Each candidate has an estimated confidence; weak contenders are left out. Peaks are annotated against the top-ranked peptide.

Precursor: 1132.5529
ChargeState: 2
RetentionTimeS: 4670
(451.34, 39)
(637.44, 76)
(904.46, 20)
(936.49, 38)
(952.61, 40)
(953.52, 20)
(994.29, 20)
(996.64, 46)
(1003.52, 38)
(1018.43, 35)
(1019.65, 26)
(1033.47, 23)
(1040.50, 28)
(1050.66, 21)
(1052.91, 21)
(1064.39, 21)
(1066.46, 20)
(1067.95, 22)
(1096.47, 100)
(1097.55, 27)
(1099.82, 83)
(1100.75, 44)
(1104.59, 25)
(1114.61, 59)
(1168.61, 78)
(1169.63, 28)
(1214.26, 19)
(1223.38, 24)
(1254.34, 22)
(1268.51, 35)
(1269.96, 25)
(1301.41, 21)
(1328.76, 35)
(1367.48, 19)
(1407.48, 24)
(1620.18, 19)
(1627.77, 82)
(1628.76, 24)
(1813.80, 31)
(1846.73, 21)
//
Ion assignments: 1096.47 [y6] | 1627.77 [b12] | 1168.61 [b8] | 637.44 [y2] | 996.64 [b6] | 451.34 [y1] | 936.49 [y5] | 1268.51 [y8] | 1328.76 [b9] | 1813.80 [b13] | 1169.63 [b8 M+1] | 1097.55 [y6 M+1] | 1628.76 [b12 M+1] | 1846.73 [y13]
Top candidate: (tmtpro)-LFGNMEGDC(cam)PSDWK(tmtpro) (prob. 90%)
Modifications: a TMTpro tag on the N-terminus, carbamidomethylation on C9 and a TMTpro tag on K14
Molecular formula: C87[13C]14H152N20[15N]4O30S2
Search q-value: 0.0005
From protein: Transferrin receptor protein 1 (TFRC, P02786)
Organism: Homo sapiens
Stretches of unproven order: F2-E6, G7-D8, P10-D12

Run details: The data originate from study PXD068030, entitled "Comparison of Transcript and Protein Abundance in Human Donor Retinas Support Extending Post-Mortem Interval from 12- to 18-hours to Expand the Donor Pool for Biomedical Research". Species of origin: Homo sapiens. Experimental condition: material: retina (macular punch inferior to fovea); mixed in multiplex: post-mortem interval 12 h and 18 h, 7 donors; fraction: high pH fraction 30% acetonitrile. Protease for the digest: trypsin. These are CID spectra acquired on Orbitrap Eclipse. Low-resolution MS/MS; allow 0.5 m/z on fragment masses.